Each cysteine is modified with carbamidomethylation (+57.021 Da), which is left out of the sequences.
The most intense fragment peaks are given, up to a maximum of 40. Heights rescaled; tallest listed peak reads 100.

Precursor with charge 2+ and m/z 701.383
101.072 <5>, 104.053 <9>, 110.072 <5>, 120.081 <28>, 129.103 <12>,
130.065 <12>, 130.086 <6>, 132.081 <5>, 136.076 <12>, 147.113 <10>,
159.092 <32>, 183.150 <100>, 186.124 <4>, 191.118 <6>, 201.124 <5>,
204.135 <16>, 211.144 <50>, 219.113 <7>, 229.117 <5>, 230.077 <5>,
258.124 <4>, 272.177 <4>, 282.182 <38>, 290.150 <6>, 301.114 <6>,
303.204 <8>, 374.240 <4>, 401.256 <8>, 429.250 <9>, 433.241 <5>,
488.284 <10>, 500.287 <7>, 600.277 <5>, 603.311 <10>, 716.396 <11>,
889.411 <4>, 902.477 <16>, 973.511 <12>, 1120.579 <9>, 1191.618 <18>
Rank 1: PIAFAWIDNAVGK, confident, 99%
Modified residues: none; Molecular formula: C67H100N16O17; Theoretical neutral mass: 1400.7452 Da; Share of listed intensity explained: 88%; Backbone bonds with an ion: 11 of 12; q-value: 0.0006; Precursor neutral mass: 1400.751 Da
Assignments:
mz,ion
147.113,y1+
204.135,y2+
303.204,y3+
374.240,y4+
488.284,y5+
603.311,y6+
716.396,y7+
902.477,y8+
973.511,y9+
1120.579,y10+
1191.618,y11+
211.144,b2+
282.182,b3+
429.250,b4+
500.287,b5+
129.103,y1-H2O+
130.086,y1-NH3+
186.124,y2-H2O+
183.150,a2+
401.256,a4+
191.118,internal AF-CO
201.124,internal ID-CO
219.113,internal AF
229.117,internal ID
230.077,internal DN
258.124,internal AW
290.150,internal AFA
301.114,internal DNA
120.081,imm. F
159.092,imm. W

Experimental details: The proteins were cleaved with trypsin. The experiment used HCD for fragmentation.